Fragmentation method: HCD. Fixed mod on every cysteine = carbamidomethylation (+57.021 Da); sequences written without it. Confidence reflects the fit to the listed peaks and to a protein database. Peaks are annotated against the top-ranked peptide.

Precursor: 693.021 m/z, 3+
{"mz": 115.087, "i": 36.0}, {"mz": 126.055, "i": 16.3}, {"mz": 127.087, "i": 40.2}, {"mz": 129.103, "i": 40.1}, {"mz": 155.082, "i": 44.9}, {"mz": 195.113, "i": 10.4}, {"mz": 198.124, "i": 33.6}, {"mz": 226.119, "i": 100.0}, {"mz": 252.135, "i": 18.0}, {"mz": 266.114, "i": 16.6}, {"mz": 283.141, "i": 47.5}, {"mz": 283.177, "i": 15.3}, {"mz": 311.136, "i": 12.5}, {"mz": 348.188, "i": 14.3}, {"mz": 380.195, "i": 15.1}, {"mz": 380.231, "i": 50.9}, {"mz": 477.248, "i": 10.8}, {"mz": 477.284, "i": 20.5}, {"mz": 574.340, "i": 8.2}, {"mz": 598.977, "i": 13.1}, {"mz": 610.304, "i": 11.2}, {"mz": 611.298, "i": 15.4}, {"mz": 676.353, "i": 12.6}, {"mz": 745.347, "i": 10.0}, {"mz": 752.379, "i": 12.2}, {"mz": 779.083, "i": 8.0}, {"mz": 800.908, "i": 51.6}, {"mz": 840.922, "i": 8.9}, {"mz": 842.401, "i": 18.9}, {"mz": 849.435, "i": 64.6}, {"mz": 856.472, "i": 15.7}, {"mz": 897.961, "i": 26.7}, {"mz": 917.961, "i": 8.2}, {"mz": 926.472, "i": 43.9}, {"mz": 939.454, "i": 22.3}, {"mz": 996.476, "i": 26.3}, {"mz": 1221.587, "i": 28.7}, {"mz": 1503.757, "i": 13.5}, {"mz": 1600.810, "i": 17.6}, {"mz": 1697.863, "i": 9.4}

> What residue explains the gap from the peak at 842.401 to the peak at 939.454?
Taking the difference yields 97.053, in agreement with proline (P), residue mass 97.053.

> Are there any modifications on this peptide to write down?
Negative.

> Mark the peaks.
226.119 [b2]; 849.435 [y17 2+]; 800.908 [y16 2+]; 380.231 [PPGK internal]; 283.141 [b3]; 155.082 [GP internal]; 926.472 [y19 2+]; 127.087 [GP-CO internal]; 198.124 [a2]; 1221.587 [y12]; 897.961 [y18 2+]; 996.476 [y10]; 939.454 [y9]; 477.284 [PPPGK internal]; 842.401 [y8]; 252.135 [GPP internal]; 1600.810 [y16]; 266.114 [b3-NH3]; 856.472 [b9]; 611.298 [y12 2+]; 283.177 [PGK internal]; 380.195 [b4]; 348.188 [y3]; 1503.757 [y15]; 598.977 [y18 3+]; 752.379 [y15 2+]; 477.248 [b5]; 195.113 [PP internal]; 745.347 [y7]; 1697.863 [y17]; 840.922 [y17-NH3 2+]; 917.961 [y19-NH3 2+]

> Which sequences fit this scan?
PQGPPPPGKPQGPPPQGDNKS - very strong